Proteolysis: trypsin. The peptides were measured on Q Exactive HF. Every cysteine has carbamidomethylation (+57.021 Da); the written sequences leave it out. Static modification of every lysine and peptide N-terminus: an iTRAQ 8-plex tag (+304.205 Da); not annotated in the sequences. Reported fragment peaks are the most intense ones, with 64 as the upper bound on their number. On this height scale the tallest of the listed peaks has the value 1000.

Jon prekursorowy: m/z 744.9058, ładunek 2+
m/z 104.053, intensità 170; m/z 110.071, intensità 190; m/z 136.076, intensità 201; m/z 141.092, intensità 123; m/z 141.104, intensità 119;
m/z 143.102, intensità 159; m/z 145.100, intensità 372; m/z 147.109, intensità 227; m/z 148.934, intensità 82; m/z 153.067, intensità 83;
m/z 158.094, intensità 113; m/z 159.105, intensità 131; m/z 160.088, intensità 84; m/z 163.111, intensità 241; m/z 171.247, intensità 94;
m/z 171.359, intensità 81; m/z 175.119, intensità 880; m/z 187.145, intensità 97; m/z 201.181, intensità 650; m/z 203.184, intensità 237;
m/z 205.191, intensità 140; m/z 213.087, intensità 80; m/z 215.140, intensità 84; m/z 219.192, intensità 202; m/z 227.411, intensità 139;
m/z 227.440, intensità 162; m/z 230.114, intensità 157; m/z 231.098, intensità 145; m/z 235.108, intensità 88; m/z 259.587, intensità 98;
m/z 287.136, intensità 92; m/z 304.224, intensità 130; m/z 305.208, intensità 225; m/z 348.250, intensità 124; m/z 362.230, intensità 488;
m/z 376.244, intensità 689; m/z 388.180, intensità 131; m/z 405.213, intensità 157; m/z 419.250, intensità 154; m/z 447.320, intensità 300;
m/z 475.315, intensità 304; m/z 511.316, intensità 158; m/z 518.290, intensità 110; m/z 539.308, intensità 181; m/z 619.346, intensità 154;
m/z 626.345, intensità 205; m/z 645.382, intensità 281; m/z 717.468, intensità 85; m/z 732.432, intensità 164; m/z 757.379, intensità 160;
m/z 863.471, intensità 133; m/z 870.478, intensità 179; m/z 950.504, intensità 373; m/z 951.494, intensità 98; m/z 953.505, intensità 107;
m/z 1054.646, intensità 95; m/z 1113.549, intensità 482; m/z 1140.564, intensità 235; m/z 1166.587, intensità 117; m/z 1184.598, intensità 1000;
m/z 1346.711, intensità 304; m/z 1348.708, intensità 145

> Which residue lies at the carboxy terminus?
The residue is arginine (R).

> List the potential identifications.
* AYSMLTITER: 0.99

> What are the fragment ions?
104.05: Imm-M | 136.08: Imm-Y | 158.09: y1-NH3 | 175.12: y1 | 287.14: y2-NH3 | 348.25: a1 | 376.24: b1 | 388.18: y3-NH3 | 405.21: y3 | 511.32: a2 | 518.29: y4 | 539.31: b2 | 619.35: y5 | 626.35: b3 | 732.43: y6 | 757.38: b4 | 863.47: y7 | 870.48: b5 | 950.50: y8 | 953.51: b6-H2O | 1113.55: y9

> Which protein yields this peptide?
Ig mu chain C region (A0A452EPC6), residues 313 to 322 (other genes whose proteins hold it: 3).

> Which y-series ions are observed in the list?
y1, y3, y4, y5, y6, y7, y8 and y9.

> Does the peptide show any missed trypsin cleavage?
No, none.

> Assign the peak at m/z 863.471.
Ion y7 is the peak at m/z 863.471: the last 7 residues (MLTITER), charge 1+.